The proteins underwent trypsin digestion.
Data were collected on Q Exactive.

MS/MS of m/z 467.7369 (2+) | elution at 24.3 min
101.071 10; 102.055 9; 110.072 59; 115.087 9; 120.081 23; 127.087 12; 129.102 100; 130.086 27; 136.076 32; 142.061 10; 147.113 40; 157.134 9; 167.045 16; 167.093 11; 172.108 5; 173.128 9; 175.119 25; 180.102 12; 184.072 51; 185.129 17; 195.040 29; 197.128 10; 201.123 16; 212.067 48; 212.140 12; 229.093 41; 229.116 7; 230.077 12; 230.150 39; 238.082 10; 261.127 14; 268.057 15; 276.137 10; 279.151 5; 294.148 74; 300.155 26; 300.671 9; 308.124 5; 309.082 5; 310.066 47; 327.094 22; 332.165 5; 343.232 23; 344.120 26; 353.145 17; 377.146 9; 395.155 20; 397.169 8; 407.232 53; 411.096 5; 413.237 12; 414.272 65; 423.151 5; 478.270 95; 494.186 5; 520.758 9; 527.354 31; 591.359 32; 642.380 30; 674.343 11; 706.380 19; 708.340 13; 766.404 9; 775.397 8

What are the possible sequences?
NNDIALM(+15.99)K (confident)

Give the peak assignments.
129.102 is y1-H2O | 130.086 is y1-NH3 | 147.113 is y1 | 212.067 is b2-NH3 | 229.093 is b2 | 230.150 is y2-CH4SO | 276.137 is y2-H2O | 294.148 is y2 | 300.155 is int. DIA | 327.094 is b3-NH3 | 332.165 is int. ALM(+15.99) | 343.232 is y3-CH4SO | 344.120 is b3 | 407.232 is y3 | 413.237 is int. DIAL | 414.272 is y4-CH4SO | 478.270 is y4 | 527.354 is y5-CH4SO | 591.359 is y5 | 642.380 is y6-CH4SO | 706.380 is y6

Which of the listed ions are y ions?
y1, y2, y3, y4, y5 and y6.

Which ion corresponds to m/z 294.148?
You are looking at y2 at m/z 294.148, which corresponds to the last 2 residues (MK), charge 1+.